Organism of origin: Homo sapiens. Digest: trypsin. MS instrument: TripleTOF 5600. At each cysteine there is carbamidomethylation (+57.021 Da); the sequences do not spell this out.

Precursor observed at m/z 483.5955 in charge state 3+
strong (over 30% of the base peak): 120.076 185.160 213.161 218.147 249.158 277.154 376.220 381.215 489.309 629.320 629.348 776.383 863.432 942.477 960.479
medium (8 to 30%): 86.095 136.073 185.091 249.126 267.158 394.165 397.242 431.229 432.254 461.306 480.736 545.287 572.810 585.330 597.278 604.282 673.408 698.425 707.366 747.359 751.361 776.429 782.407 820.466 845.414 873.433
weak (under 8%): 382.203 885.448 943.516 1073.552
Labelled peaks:
y(2)	218.147
y(3)	381.215
y(5)	629.320
y(6)	776.383
y(7)	863.432
y(8)	960.479
y(8)++	480.736
y(9)	1073.552
b(2)	213.161
b(3)	376.220
b(4)	489.309
b(7)	820.466
y(7)-H2O	845.414
y(8)-H2O	942.477
a(2)	185.160
internal-PS	185.091
internal-LY-CO	249.158
internal-LY	277.154
immonium L/I	86.095
immonium Y	136.073
Plausible peptides:
#1 VLYLPSFFTYAK: confident, 99%
Chemical formula: C74H105N13O17 | Error: -7.2 ppm | From protein: Mitochondrial carrier homolog 1 (MTCH1, Q9NZJ7) | Position in protein: 126-137 | Precursor neutral mass: 1447.765 Da